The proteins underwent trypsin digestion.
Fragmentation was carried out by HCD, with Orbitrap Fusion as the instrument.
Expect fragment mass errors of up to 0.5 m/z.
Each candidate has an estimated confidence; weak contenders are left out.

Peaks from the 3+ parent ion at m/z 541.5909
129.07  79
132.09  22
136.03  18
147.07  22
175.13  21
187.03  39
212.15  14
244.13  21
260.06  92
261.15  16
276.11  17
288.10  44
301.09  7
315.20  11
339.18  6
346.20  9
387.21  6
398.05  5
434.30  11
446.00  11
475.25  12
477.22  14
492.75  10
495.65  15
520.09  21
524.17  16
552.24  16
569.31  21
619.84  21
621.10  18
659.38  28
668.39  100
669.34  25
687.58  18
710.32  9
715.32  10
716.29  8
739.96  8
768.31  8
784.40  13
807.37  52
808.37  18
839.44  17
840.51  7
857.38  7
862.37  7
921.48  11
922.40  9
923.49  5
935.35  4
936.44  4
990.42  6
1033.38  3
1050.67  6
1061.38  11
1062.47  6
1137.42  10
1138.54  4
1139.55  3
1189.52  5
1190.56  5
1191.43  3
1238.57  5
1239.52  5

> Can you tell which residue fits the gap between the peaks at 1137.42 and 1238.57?
The match is threonine (T): gap 101.15, residue mass 101.05.

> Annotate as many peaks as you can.
m/z 129.07: y1-H2O
m/z 136.03: Y immonium
m/z 147.07: y1
m/z 260.06: a2
m/z 288.10: b2
m/z 346.20: y3
m/z 446.00: y11^3+
m/z 492.75: b8-H2O^2+
m/z 569.31: y9^2+
m/z 619.84: y10^2+
m/z 621.10: y5
m/z 659.38: y11-H2O^2+
m/z 668.39: y11^2+
m/z 784.40: y6
m/z 839.44: b7
m/z 840.51: b7 isotope
m/z 921.48: y7
m/z 1033.38: y8-NH3
m/z 1050.67: y8
m/z 1137.42: y9
m/z 1138.54: y9 isotope
m/z 1238.57: y10
m/z 1239.52: y10 isotope

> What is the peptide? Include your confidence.
TWPTSEHYFQAQK
Conf.: confident

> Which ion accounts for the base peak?
m/z 668.39 is y11^2+: the last 11 residues (PTSEHYFQAQK), charge 2+.

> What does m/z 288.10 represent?
Ion: b2. m/z: 288.10. Corresponds to the first 2 residues (TW), charge 1+.

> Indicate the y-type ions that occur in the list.
y1, y3, y5, y6, y7, y8, y9, y10 and y11.